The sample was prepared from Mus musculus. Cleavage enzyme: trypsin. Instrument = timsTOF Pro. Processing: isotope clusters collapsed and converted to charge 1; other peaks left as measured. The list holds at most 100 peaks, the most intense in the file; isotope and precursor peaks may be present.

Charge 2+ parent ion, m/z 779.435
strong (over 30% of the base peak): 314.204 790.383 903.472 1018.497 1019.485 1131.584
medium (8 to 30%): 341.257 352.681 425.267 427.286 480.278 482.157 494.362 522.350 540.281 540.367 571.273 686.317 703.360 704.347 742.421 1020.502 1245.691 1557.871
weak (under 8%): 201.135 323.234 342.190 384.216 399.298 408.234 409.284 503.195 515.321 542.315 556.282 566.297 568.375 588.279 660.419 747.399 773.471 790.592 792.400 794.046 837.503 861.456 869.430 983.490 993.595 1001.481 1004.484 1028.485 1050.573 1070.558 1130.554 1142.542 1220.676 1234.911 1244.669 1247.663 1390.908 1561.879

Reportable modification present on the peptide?
The answer is yes: deamidation on N10.

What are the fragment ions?
b3 314.204; a4 399.298; y3-17 408.234; b4-18 409.284; y3 425.267; b4 427.286; y4 540.281; b5 540.367; y9^2 566.297; y5-17 686.317; y5 703.360; y6 790.383; b8-18 837.503; y7 903.472; y8-17 1001.481; y8 1018.497; y9 1131.584; y10 1244.669; precursor 1557.871

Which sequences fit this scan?
SLILLDLSYN(+0.98)HLR
Conf.: 99%

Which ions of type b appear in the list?
b3, b4 and b5.

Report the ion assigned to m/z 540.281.
The ion y4 accounts for m/z 540.281: the last 4 residues (NHLR), charge 1+.